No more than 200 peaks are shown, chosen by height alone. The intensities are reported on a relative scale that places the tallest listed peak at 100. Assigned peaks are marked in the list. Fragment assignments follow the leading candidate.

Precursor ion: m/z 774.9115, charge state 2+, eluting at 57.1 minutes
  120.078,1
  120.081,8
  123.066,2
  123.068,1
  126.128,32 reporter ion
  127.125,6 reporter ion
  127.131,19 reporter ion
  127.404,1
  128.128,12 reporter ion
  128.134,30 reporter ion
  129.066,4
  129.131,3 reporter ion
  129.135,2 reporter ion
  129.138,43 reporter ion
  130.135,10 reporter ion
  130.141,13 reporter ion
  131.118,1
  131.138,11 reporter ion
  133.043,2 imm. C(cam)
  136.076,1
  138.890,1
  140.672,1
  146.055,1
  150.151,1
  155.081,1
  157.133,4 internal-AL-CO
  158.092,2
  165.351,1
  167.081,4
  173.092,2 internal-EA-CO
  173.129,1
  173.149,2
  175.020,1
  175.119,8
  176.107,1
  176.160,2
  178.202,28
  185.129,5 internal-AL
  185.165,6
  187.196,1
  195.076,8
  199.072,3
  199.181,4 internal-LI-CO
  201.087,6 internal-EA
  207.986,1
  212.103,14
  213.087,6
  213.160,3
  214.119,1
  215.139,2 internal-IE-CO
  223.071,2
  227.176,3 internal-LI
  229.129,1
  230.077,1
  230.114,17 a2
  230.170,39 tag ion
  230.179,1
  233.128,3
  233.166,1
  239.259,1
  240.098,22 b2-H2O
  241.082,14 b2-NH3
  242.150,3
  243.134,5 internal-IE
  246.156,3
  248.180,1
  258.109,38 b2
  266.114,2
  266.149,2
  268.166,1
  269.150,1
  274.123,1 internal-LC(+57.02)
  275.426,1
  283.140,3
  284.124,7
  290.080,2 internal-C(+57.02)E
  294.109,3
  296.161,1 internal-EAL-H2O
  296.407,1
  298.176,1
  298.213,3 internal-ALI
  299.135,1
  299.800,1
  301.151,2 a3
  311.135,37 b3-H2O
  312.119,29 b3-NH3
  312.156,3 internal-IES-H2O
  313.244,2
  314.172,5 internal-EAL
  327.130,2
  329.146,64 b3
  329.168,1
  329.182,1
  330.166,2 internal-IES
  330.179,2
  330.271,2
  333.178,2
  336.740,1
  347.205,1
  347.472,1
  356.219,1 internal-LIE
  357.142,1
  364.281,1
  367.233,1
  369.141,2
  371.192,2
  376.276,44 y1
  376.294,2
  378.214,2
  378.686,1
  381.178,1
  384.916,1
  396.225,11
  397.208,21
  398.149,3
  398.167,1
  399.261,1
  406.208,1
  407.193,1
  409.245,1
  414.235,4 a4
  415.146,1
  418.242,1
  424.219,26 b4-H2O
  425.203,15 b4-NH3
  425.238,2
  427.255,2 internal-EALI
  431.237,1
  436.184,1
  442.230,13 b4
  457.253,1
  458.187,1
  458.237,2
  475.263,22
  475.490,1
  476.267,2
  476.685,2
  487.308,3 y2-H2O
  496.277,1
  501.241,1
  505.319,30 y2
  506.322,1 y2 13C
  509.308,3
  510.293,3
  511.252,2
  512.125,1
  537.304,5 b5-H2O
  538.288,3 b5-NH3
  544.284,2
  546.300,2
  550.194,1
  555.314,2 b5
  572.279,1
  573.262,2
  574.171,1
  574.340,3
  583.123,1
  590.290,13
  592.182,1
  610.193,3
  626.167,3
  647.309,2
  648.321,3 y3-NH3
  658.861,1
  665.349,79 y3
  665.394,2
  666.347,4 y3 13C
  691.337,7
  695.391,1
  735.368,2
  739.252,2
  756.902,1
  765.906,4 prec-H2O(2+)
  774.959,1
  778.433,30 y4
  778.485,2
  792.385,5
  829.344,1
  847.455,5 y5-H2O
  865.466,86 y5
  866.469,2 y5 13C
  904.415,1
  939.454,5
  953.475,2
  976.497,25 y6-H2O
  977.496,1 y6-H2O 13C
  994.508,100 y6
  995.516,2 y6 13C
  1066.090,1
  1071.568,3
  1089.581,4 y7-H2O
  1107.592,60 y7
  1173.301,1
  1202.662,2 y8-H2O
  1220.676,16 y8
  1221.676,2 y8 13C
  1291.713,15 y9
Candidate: QEALIESLC(+57.02)EK(+229.16) - 0.99
Cleavages seen: 9 of 10 | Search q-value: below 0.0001 | Protein's organism: Mus musculus | Precursor neutral mass: 1547.808 Da | Residues the ladder does not order: Q1-E2

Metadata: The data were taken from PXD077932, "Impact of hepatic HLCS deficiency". Sample origin: Mus musculus. The proteins had been digested by trypsin. Run on Orbitrap Fusion Lumos, fragmented with HCD.